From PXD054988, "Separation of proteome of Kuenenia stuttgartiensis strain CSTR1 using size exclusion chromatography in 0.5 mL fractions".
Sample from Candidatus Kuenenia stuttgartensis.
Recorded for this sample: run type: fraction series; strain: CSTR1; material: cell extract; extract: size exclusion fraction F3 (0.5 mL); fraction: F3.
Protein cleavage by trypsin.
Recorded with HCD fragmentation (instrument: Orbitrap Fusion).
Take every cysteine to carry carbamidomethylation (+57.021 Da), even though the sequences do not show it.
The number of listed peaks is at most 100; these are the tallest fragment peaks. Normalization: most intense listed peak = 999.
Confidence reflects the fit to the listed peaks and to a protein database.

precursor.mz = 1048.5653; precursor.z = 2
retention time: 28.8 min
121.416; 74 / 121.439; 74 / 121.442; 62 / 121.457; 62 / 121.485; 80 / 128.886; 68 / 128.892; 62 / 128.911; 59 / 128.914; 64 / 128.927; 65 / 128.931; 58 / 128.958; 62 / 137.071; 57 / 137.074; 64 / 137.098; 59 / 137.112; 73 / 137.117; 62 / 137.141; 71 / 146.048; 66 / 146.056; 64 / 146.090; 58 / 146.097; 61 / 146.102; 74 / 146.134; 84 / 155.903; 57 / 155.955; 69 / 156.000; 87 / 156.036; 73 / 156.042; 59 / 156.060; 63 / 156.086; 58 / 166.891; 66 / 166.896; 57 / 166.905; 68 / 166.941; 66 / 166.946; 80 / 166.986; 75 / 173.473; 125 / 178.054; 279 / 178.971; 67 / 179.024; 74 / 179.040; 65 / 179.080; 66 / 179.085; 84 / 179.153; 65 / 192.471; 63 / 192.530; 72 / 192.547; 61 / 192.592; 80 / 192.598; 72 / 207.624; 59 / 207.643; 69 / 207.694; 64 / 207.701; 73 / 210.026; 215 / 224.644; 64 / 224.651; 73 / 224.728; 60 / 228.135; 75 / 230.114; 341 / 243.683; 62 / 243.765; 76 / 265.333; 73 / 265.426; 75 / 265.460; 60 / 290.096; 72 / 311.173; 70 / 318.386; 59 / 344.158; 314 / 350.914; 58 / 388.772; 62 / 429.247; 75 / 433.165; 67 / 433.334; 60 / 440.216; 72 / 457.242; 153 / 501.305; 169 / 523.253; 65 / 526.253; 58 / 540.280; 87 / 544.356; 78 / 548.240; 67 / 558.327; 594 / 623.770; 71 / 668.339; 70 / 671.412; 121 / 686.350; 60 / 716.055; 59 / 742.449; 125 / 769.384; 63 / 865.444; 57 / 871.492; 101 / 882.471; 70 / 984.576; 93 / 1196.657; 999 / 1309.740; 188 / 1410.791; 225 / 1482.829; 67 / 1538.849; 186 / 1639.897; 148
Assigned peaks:
1196.657 → y12
558.327 → y6
230.114 → b2
344.158 → b3
1410.791 → y14
1309.740 → y13
1538.849 → y16
501.305 → y5
457.242 → b4
1639.897 → y17
742.449 → y8
671.412 → y7
871.492 → y9
984.576 → y10
540.280 → b5-H2O
429.247 → a4
228.135 → NL internal
440.216 → b4-NH3
882.471 → b9-H2O
668.339 → b7-H2O
769.384 → b8-H2O
686.350 → b7
526.253 → PDIEA internal
Proposed peptides:
1) TQNLTGATLPDIEAIGPASVK [0.99]
Modifications: none